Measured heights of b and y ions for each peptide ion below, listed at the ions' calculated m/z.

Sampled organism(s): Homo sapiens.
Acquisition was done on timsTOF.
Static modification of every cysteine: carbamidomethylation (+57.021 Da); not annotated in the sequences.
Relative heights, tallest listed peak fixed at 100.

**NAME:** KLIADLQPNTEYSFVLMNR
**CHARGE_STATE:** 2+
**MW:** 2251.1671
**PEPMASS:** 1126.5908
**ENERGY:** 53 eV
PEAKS
'420.202': 72 y3
'533.286': 100 y4
'541.334': 75 b5
'654.419': 51 b6
'782.477': 89 b7
'1029.519': 70 y8

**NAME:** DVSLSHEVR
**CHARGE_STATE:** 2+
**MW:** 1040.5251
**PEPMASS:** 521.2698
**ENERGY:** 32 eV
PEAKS
'403.230': 51 y3
'540.289': 47 y4
'627.321': 92 y5
'740.405': 73 y6
'768.352': 18 b7
'827.437': 100 y7

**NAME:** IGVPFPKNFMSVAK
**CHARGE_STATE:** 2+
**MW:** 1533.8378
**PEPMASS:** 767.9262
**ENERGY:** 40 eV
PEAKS
'218.150': 89 y2
'367.234': 89 b4
'739.450': 100 b7
'1168.618': 64 y10
'1265.671': 48 y11

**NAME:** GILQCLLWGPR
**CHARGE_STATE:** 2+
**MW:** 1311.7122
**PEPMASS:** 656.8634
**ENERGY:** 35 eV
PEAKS
'272.172': 57 y2
'329.193': 76 y3
'515.273': 98 y4
'628.357': 87 y5
'741.441': 61 y6
'798.454': 75 b7
'901.471': 100 y7
'1029.530': 59 y8
'1142.614': 31 y9

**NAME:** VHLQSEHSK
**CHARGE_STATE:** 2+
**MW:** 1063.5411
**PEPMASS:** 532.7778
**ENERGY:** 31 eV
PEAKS
'237.135': 54 b2
'350.219': 50 b3
'371.204': 51 y3
'478.277': 79 b4
'565.309': 39 b5
'587.278': 61 y5
'694.352': 41 b6
'715.337': 100 y6
'828.421': 33 y7

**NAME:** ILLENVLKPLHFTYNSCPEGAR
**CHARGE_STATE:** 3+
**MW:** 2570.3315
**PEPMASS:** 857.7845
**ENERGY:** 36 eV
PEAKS
'340.259': 43 b3
'527.225': 14 y9(2+)
'529.273': 44 y5
'583.345': 53 b5
'682.413': 23 b6
'689.304': 35 y6
'759.956': 56 b13(2+)
'776.336': 45 y7
'776.354': 55 y13(2+)
'795.497': 16 b7
'824.880': 69 y14(2+)
'888.928': 38 y15(2+)
'890.378': 17 y8
'898.509': 24 b15(2+)
'923.592': 39 b8
'945.470': 48 y16(2+)
'995.004': 45 y17(2+)
'1052.026': 42 y18(2+)
'1053.442': 6 y9
'1116.547': 54 y19(2+)
'1154.490': 50 y10
'1173.089': 100 y20(2+)
'1301.558': 6 y11
'1417.857': 30 b12

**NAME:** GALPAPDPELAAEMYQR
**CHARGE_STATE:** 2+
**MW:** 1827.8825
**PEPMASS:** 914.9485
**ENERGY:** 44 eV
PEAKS
'339.203': 48 b4
'410.240': 32 b5
'507.293': 100 b6
'597.281': 38 y4
'726.324': 26 y5
'797.361': 24 y6
'868.398': 69 y7
'1419.657': 30 y12
'1490.694': 6 y13
'1587.747': 27 y14

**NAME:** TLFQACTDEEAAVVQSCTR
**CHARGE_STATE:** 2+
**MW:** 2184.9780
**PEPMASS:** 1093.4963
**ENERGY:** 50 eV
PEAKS
'362.207': 91 b3
'436.197': 28 y3
'490.266': 30 b4
'523.229': 72 y4
'561.303': 46 b5
'651.288': 100 y5
'721.334': 20 b6
'750.356': 72 y6
'822.381': 57 b7
'849.425': 41 y7
'920.462': 22 y8
'937.408': 38 b8
'991.499': 27 y9
'1066.451': 62 b9
'1120.542': 6 y10
'1195.494': 13 b10
'1249.584': 13 y11
'1266.531': 24 b11
'1364.611': 32 y12
'1436.636': 35 b13
'1465.659': 10 y13
'1535.705': 18 b14

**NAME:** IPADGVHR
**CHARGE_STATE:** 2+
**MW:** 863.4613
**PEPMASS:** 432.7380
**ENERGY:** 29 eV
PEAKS
'211.144': 100 b2
'282.181': 93 b3
'312.178': 77 y2
'397.208': 76 b4
'411.246': 93 y3
'454.230': 84 b5
'553.298': 86 b6
'690.357': 58 b7

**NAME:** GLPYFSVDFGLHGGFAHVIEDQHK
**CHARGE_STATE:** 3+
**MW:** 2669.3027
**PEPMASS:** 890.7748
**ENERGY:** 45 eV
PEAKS
'268.166': 31 b3
'412.230': 97 y3
'431.229': 71 b4
'578.297': 93 b5
'656.300': 21 y5
'833.407': 69 b16(2+)
'868.452': 10 y7
'896.450': 56 y16(2+)
'1047.014': 79 y19(2+)
'1120.548': 100 y20(2+)
'1337.660': 29 y12